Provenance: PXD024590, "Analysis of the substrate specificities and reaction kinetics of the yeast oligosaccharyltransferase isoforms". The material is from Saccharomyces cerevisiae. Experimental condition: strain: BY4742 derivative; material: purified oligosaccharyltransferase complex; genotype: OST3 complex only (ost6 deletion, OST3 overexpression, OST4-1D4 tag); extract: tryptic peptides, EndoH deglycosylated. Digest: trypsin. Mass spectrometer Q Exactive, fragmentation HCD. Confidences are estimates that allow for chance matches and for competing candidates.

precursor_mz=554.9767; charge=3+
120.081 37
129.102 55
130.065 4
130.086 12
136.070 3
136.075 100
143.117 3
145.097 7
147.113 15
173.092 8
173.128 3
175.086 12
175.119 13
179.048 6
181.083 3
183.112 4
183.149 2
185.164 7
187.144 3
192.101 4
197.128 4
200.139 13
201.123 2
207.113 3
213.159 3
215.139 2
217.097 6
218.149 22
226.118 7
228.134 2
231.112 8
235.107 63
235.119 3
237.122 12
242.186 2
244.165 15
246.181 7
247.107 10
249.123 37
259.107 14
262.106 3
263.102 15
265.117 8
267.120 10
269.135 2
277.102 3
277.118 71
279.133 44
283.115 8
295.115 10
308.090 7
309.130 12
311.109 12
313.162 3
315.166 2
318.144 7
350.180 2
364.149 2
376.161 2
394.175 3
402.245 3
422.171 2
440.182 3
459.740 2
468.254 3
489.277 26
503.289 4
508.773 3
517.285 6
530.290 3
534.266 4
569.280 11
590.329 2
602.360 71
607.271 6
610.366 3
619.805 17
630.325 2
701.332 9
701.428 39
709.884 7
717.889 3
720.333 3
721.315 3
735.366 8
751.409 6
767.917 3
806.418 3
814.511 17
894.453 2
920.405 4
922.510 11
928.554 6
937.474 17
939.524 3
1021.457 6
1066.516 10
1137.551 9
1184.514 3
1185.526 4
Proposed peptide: KTDFDKNLVLSNIR
Probability correct: 99%
Mods: none | Matched intensity: 22% | Bond coverage: 10 of 13 | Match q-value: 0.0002 | From protein: Putative guanine nucleotide-exchange factor SED4 (SED4, P25365) | Protein positions: 205-218
Ion assignments: 175.119 -> y1; 402.245 -> y3; 489.277 -> y4; 602.360 -> y5; 701.428 -> y6; 814.511 -> y7; 928.554 -> y8; 767.917 -> y13(2+); 173.092 -> b3(2+); 607.271 -> b5; 735.366 -> b6; 315.166 -> internal LSN; 364.149 -> internal TDF; 120.081 -> imm. F